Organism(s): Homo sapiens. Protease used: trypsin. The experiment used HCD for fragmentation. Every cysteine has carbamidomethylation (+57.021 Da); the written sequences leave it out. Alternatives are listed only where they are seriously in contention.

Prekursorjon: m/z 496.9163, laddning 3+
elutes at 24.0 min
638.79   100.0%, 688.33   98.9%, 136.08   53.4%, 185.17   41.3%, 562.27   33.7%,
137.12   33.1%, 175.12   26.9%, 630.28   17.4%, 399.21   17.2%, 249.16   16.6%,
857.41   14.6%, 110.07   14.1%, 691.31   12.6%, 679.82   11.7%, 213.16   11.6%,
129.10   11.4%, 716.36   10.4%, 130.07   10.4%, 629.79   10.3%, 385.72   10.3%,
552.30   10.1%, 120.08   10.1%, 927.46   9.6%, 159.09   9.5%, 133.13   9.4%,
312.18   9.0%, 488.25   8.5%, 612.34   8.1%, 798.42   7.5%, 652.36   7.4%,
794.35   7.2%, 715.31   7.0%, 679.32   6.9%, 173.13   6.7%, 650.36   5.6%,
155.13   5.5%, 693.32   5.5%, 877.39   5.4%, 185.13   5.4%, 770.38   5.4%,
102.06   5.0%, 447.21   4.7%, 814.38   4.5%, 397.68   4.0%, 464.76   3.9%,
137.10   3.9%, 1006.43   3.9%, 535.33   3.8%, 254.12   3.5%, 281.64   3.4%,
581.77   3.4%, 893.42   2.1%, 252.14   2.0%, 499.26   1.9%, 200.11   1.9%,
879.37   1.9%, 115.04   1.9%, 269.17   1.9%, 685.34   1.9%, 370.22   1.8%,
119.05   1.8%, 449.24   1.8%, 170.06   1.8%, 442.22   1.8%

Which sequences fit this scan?
IVNREWEYSHR
Assignment confidence: 99%

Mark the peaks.
y1 = 175.12, y2 = 312.18, y3 = 399.21, y3++ = 200.11, y4 = 562.27, y4++ = 281.64, y5 = 691.31, y6 = 877.39, y7 = 1006.43, y8++ = 581.77, y9++ = 638.79, y10++ = 688.33, b2 = 213.16, b5 = 612.34, b6 = 798.42, b7 = 927.46, y9-H2O++ = 629.79, y9-NH3++ = 630.28, y10-H2O++ = 679.32, y10-NH3++ = 679.82, a2 = 185.17, int. VNR = 370.22, int. VNRE = 499.26, imm. E = 102.06, imm. H = 110.07, imm. Y = 136.08, imm. W = 159.09

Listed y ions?
y1, y2, y3, y4, y5, y6, y7, y8, y9 and y10.